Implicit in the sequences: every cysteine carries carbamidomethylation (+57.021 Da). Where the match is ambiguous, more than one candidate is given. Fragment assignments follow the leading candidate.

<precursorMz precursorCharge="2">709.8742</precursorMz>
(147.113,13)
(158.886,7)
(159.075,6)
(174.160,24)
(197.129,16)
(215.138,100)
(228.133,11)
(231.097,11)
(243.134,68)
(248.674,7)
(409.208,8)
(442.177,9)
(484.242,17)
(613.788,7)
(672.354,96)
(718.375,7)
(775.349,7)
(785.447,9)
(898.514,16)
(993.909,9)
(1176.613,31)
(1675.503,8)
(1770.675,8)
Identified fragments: 147.113 (y1), 215.138 (a2), 243.134 (b2), 672.354 (y6), 785.447 (y7), 898.514 (y8), 1176.613 (y10)
Proposed peptides:
* IEYDILPEAIDK | probable
Modified residues: none
Monoisotopic mass: 1417.7341 Da
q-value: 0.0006

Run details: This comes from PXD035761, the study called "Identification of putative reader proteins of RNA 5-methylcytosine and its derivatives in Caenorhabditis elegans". The sample was prepared from Caenorhabditis elegans. Whole-worm lysate pulldown with biotinylated modified RNA baits; TCEP reduction, iodoacetamide alkylation, Lys-C/trypsin digestion, C18 desalting; nano RP-LC (50 cm EASY-Spray C18, 4 h gradient) on Q Exactive, DDA top-15 HCD; MaxQuant, iBAQ. Sample details: material: whole worm lysate, RNA bait pulldown; time: gravid adult; medium: NGM plates with E. coli HB101. enzyme=trypsin. Run on Q Exactive. Fragments with a clear isotope pattern were recalculated as singly charged ions.